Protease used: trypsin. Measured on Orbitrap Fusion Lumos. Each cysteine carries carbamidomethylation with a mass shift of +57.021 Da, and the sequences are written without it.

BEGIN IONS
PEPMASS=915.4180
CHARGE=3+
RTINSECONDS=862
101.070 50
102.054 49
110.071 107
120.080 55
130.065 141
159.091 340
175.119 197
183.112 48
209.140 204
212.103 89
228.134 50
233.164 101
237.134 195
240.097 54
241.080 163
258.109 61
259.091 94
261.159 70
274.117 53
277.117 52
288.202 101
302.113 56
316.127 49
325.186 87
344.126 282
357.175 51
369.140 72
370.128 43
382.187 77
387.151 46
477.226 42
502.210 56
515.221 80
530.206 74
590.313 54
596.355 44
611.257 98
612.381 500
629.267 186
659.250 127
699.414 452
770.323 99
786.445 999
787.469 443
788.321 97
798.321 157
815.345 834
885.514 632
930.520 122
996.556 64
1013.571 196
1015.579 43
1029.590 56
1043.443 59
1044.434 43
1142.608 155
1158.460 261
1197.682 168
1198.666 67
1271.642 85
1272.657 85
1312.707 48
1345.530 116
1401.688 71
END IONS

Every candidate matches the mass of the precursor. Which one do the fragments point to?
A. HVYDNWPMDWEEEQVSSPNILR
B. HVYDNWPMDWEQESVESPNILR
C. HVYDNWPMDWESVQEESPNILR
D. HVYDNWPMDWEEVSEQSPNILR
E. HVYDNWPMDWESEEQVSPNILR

Option A. The counts of b and y ions that match are 14 for A, 11 for B, 11 for C, 12 for D and 11 for E.

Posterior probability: 0.99
Peak annotations:
immonium Q 101.070
immonium E 102.054
immonium H 110.071
immonium W 159.091
y1 175.119
a2 209.140
PN internal 212.103
QV internal 228.134
b2 237.134
EQ-H2O internal 240.097
EE-H2O internal 241.080
EQ internal 258.109
EE internal 259.091
DW-CO internal 274.117
y2 288.202
DW internal 302.113
WE internal 316.127
PNI internal 325.186
PMD internal 344.126
EQV internal 357.175
EEQ-H2O internal 369.140
b3-H2O 382.187
EEQ internal 387.151
b4 515.221
WPMD internal 530.206
b5-H2O 611.257
y5 612.381
b5 629.267
PMDWE internal 659.250
y6 699.414
y7 786.445
b6-NH3 798.321
b6 815.345
y8 885.514
y9 1013.571
b8 1043.443
y10 1142.608
b9 1158.460